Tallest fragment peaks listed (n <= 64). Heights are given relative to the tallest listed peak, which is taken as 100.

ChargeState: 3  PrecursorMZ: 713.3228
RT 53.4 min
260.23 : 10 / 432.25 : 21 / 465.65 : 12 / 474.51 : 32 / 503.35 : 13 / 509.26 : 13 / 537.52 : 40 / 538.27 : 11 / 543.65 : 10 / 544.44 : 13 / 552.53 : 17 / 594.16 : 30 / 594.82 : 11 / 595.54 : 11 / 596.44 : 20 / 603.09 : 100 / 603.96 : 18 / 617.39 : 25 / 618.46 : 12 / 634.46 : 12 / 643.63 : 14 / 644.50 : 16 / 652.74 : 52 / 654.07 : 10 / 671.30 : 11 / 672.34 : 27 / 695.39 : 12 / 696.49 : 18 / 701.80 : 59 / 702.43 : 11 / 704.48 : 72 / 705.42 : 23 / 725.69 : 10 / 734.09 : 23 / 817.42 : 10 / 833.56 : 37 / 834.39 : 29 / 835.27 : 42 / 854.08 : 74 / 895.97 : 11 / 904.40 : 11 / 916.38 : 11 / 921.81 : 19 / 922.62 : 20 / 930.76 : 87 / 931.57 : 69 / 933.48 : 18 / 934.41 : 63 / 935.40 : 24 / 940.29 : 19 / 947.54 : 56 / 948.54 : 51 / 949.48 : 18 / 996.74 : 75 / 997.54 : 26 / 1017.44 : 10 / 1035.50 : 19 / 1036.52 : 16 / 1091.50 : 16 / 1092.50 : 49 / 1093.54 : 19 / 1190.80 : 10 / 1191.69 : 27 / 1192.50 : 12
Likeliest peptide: YDN[Deamidated]DYYVTGVNESNATALK [0.90]
Modifications: deamidation on N3
Chemical formula: C93H136N22O36
Calculated monoisotopic mass: 2136.9488 Da
Bonds covered: 16 of 18
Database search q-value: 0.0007
Protein match: LPXTG-motif cell wall anchor domain-containing protein/fimbrial isopeptide formation D2 domain-containing protein (SAMN02745229_01516, A0A1M5YIL5)
Residues: 99-117
Precursor neutral mass: 2136.947 Da
Stretches of unproven order: Y1-D2, N3-D4
Peak labels:
260.23: y2
432.25: y4
474.51: y9++
503.35: y5
509.26: b4
552.53: y11++
596.44: b10++
603.09: y12++
617.39: y6
618.46: y6 isotope
652.74: y13++
672.34: b5
704.48: y7
705.42: y7 isotope
734.09: y14++
817.42: b6-H2O
833.56: y8
835.27: b6
854.08: b15++
904.40: b16++
916.38: b7-H2O
930.76: y17++
934.41: b7
935.40: b7 isotope
940.29: b17++
947.54: y9
996.74: b18++
1017.44: b8-H2O
1035.50: b8
1092.50: b9
1093.54: b9 isotope
1191.69: b10
1192.50: b10 isotope

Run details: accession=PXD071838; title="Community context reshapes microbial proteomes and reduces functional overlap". Proteolysis: trypsin. Fragmented by CID. The fragment scans are low resolution (about ±0.5 m/z).